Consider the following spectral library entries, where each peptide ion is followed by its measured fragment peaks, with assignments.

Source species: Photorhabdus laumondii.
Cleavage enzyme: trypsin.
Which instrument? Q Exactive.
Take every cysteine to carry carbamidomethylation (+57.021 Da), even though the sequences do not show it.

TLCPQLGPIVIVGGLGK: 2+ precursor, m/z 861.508
120.081 | 6.8; 129.103 | 8.4 (y1-18); 133.043 | 100.0 (immonium C(cam)); 136.076 | 5.7; 147.113 | 6.5 (y1)
187.144 | 26.7 (a2); 198.124 | 6.5 (internal-PQ-28); 201.124 | 5.9; 204.135 | 16.3 (y2); 215.139 | 25.0 (b2)
226.119 | 44.4 (internal-PQ); 229.119 | 4.8; 230.077 | 4.8; 258.090 | 5.1 (internal-CP); 317.219 | 4.5 (y3)
339.203 | 21.9 (internal-PQL); 347.174 | 4.3 (a3); 369.124 | 4.8; 374.241 | 5.2 (y4); 375.170 | 23.4 (b3)
386.150 | 20.3 (internal-CPQ); 396.223 | 7.3 (internal-PQLG); 431.262 | 24.8 (y5); 471.238 | 4.9; 480.320 | 5.5
499.233 | 12.1 (internal-LCPQ); 530.331 | 18.3 (y6); 556.255 | 4.5; 568.349 | 6.1; 579.388 | 5.2 (internal-PIVIVG)
582.271 | 4.4 (b5-18); 600.283 | 4.8 (b5); 616.891 | 4.6; 625.376 | 5.6; 626.374 | 6.8
643.416 | 15.5 (y7); 658.393 | 4.3; 665.911 | 7.9 (y14-17^2); 674.422 | 39.0 (y14^2); 678.886 | 5.1
695.353 | 5.6 (b6-18); 705.433 | 6.8; 713.365 | 6.0 (b6); 722.349 | 5.5; 723.352 | 5.5
742.487 | 11.2 (y8); 745.437 | 6.1; 745.927 | 5.3 (y15-17^2); 754.440 | 21.0 (y15^2); 772.436 | 5.1
773.443 | 5.2; 775.455 | 5.0; 806.514 | 6.2; 818.520 | 4.9; 836.435 | 6.6
908.514 | 7.6; 952.621 | 30.2 (y10); 999.616 | 6.0; 1000.613 | 6.8; 1009.643 | 81.2 (y11)
1122.726 | 34.6 (y12); 1233.771 | 5.7; 1250.783 | 7.3 (y13); 1347.839 | 67.9 (y14)
Match probability: 99%

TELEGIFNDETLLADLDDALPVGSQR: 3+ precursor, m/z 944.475
201.124 | 8.3 (internal-DL-28); 211.144 | 3.2 (internal-LP); 215.140 | 4.1 (internal-TL); 217.136 | 4.0; 229.120 | 5.1 (internal-DL)
231.097 | 8.0 (b2); 235.108 | 3.1; 242.150 | 4.8; 243.134 | 3.9 (internal-EL); 244.166 | 3.2
258.108 | 5.1; 275.172 | 8.1; 300.156 | 8.2 (internal-LEG); 322.180 | 8.0 (y6^2); 339.202 | 3.1
344.147 | 4.4 (internal-DLD); 344.177 | 4.0 (b3); 348.138 | 4.2; 427.220 | 4.8; 447.231 | 13.4 (y4)
473.223 | 3.4 (b4); 485.310 | 20.8; 526.289 | 4.4; 530.216 | 4.7; 546.300 | 3.6 (y5)
595.359 | 4.6; 596.344 | 7.0; 613.374 | 5.1; 615.342 | 3.2; 625.342 | 5.4
626.329 | 4.9 (y6-17); 643.353 | 100.0; 672.820 | 3.7; 673.320 | 3.9; 726.452 | 9.8
756.441 | 15.8 (y7); 790.396 | 3.5 (b7); 815.380 | 3.3; 827.479 | 9.5 (y8); 857.498 | 8.7
912.872 | 4.3; 942.502 | 12.2 (y9); 956.511 | 3.9; 1004.565 | 10.6; 1017.957 | 4.1
1019.460 | 5.4 (b9); 1032.541 | 3.5; 1057.530 | 22.1 (y10); 1125.406 | 3.7; 1133.604 | 7.8
1170.607 | 5.1 (y11); 1231.545 | 7.0 (b11-18); 1235.688 | 5.8; 1236.674 | 3.8; 1238.670 | 6.7
1244.624 | 3.2 (y23^2); 1249.564 | 6.4 (b11); 1261.676 | 3.7; 1285.644 | 10.9 (y12); 1344.629 | 5.3 (b12-18)
1356.678 | 8.6 (y13); 1362.641 | 6.6 (b12); 1363.644 | 6.6 (b12 isotope); 1824.767 | 3.5
Match probability: 99%

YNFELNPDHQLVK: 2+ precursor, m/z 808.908
120.081 | 16.7 (immonium F); 129.103 | 10.9 (y1-18); 130.087 | 12.2 (y1-17); 136.076 | 62.5 (immonium Y); 147.113 | 27.5 (y1)
233.092 | 17.0; 234.124 | 7.5 (internal-NF-28); 246.181 | 14.1 (y2); 249.124 | 6.5 (internal-FE-28); 250.119 | 9.5 (a2)
261.087 | 15.2 (b2-17); 262.119 | 11.7 (internal-NF); 277.118 | 24.0 (internal-FE); 278.114 | 99.9 (b2); 330.110 | 3.9
359.266 | 7.9 (y3); 374.134 | 3.9; 380.161 | 9.6; 390.202 | 9.7 (internal-FEL); 391.161 | 13.7 (internal-NFE)
408.157 | 4.6 (b3-17); 425.182 | 30.6 (b3); 478.205 | 8.9 (internal-PDHQ); 487.325 | 10.2 (y4); 504.247 | 9.8 (internal-NFEL)
509.204 | 12.5; 526.228 | 5.2 (a4); 532.301 | 5.8 (y9^2); 537.200 | 10.6 (b4-17); 554.225 | 23.7 (b4)
591.291 | 14.9 (internal-PDHQL); 592.237 | 4.9; 624.384 | 28.6 (y5); 639.318 | 4.4 (a5); 650.282 | 4.0 (b5-17)
667.308 | 7.5 (b5); 670.354 | 17.3 (y11^2); 672.328 | 4.4; 690.356 | 16.6 (internal-PDHQLV); 705.330 | 10.4
727.376 | 8.4 (y12^2); 733.362 | 5.1; 739.411 | 7.5 (y6); 764.322 | 4.2 (b6-17); 781.350 | 3.9 (b6)
800.397 | 9.2 (parent-17^2); 804.401 | 11.2; 818.439 | 8.0; 819.428 | 4.7; 836.463 | 100.0 (y7)
917.486 | 6.5; 933.479 | 7.7 (y8-17); 950.506 | 56.3 (y8); 1046.535 | 4.5; 1063.590 | 43.0 (y9)
1094.538 | 4.4; 1174.626 | 5.6 (y10-18); 1175.612 | 3.8 (y10-17); 1192.633 | 24.0 (y10); 1258.551 | 5.5 (b10)
1339.704 | 21.7 (y11); 1371.636 | 8.9 (b11); 1464.719 | 4.6; 1470.703 | 6.5 (b12)
Match probability: 99%